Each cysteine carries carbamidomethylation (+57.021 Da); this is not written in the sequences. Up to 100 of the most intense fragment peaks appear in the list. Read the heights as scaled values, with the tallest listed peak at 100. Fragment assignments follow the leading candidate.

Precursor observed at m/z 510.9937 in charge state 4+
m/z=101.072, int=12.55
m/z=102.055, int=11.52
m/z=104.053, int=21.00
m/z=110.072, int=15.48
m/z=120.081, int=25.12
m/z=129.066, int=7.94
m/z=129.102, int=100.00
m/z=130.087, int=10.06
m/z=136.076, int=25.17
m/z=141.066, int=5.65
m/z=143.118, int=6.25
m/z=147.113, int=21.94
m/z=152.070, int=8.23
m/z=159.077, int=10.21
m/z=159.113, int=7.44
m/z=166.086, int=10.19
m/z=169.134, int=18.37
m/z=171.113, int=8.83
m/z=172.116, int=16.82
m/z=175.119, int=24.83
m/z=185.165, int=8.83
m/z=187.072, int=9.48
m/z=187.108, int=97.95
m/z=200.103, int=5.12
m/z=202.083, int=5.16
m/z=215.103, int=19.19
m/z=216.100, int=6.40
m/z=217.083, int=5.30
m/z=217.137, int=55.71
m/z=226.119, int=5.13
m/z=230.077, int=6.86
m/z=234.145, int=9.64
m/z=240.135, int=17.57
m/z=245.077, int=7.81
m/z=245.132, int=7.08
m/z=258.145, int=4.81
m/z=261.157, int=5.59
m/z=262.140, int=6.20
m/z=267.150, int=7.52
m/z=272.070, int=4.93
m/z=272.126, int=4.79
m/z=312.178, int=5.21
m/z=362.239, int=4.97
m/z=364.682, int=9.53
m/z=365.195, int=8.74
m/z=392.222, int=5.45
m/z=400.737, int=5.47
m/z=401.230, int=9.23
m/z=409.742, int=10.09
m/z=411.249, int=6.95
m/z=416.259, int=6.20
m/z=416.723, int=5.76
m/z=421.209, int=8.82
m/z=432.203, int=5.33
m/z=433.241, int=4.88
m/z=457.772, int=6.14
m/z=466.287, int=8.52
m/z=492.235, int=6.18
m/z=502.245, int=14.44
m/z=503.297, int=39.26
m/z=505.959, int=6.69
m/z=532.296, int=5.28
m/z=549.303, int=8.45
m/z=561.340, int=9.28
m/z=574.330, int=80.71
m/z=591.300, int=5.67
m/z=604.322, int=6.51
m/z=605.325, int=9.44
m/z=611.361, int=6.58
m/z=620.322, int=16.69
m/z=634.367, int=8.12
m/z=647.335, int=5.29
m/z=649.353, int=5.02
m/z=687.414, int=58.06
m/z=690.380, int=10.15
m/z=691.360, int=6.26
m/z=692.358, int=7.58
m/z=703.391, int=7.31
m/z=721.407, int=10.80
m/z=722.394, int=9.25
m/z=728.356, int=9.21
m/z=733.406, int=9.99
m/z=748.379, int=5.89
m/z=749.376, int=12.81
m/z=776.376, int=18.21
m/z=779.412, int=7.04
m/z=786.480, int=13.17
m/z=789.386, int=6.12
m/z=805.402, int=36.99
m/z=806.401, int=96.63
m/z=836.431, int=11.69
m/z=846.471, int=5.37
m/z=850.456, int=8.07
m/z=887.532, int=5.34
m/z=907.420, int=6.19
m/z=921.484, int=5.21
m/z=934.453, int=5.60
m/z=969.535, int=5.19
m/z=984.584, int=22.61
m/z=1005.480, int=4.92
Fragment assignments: 147.113 y(1) +K, 234.145 y(2) +S, 362.239 y(3) +K, 561.340 y(5) +AQ, 690.380 y(6) +E, 805.402 y(7) +D, 934.453 y(8) +E, 1005.480 y(9) +A, 245.132 b(2) +MI, 129.102 y(1)-H2O, 130.087 y(1)-NH3, 217.137 a(2), 101.072 immonium Q, 102.055 immonium E, 104.053 immonium M, 136.076 immonium Y
Assignment: MINDAEKYAAEDEAQKSK
Estimated confidence: confident, 99%
Elemental formula: C85H137N23O33S; Calculated mass: 2039.9470 Da; Precursor mass error: -0.6 ppm; Explained intensity: 24%; Cleavages seen: 9 of 17; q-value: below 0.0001; Neutral mass: 2039.946 Da; Order not shown by the fragments: M1-I2, N3-A9, A14-Q15

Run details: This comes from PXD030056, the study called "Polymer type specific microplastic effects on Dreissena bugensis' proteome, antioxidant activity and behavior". The sample comes from Dreissena rostriformis bugensis. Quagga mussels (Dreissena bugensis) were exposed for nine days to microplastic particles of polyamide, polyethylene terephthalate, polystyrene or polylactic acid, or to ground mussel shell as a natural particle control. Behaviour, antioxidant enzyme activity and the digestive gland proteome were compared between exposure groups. Sample details: material: digestive gland. Proteolysis: trypsin. MS instrument: Q Exactive HF-X.